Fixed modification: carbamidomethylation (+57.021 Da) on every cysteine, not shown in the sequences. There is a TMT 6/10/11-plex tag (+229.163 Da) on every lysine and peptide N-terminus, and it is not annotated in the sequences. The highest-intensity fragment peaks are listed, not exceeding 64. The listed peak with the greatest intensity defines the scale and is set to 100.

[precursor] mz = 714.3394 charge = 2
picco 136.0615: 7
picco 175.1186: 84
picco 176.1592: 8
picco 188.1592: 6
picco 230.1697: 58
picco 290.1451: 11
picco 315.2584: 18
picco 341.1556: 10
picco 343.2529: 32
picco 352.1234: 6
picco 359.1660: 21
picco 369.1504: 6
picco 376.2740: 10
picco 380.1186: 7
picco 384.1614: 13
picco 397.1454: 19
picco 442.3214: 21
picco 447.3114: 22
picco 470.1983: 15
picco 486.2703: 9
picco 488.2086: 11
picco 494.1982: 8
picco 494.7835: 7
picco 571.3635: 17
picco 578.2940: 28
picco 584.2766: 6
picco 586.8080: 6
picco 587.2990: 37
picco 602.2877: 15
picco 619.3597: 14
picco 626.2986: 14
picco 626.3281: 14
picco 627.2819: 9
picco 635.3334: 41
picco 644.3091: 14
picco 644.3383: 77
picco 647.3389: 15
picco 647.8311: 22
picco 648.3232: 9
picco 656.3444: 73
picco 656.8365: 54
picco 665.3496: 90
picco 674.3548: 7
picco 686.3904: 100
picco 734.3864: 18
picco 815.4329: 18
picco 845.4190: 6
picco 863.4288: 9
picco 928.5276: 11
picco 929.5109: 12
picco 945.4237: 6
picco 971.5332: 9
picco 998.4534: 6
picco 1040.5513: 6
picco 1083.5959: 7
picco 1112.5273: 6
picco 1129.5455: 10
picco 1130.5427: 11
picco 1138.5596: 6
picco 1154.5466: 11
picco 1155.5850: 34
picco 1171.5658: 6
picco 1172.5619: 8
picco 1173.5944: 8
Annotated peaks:
y1: 175.1186
y2: 290.1451
b1: 343.2529
b2: 442.3214
b3: 571.3635
b4: 686.3904
b5: 815.4329
b6: 971.5332
b6²⁺: 486.2703
b8²⁺: 627.2819
y3-H3PO4: 359.1660
y5-H3PO4: 644.3091
b7-H3PO4: 1040.5513
b8-H3PO4: 1155.5850
b8-H3PO4²⁺: 578.2940
a1: 315.2584
precursor-H3PO4²⁺: 665.3496
tag ion: 230.1697
Putative peptide: LVEDERS[Phospho]DR
Certainty: 0.99
PTMs: phosphorylation on S7 | Molecular formula: C52[13C]4H96N16[15N]O24P | Theoretical neutral mass: 1426.6656 Da | Precursor error: -1.0 ppm | Matched intensity: 45% | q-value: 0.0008 | Taxon: Homo sapiens | Measured neutral mass: 1426.664 Da | Residues the ladder does not order: none

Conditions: Sample source (organism): Homo sapiens. SP3 cleanup, LysC/trypsin digestion, TMT-11plex labelling with pervanadate-treated pTyr booster channel; SH2-superbinder pTyr enrichment then Ti4+-IMAC pSer/pThr enrichment; high-pH reversed-phase fractionation; nanoLC C18 on a Q Exactive Plus in DDA mode. Sample details: material: cells; medium: IMDM with GlutaMAX and 10% fetal bovine serum; extract: pSer/pThr phosphopeptides (Ti4+-IMAC). Digestion of the proteins employed trypsin. Instrument used: Q Exactive Plus. Fragmentation used: HCD.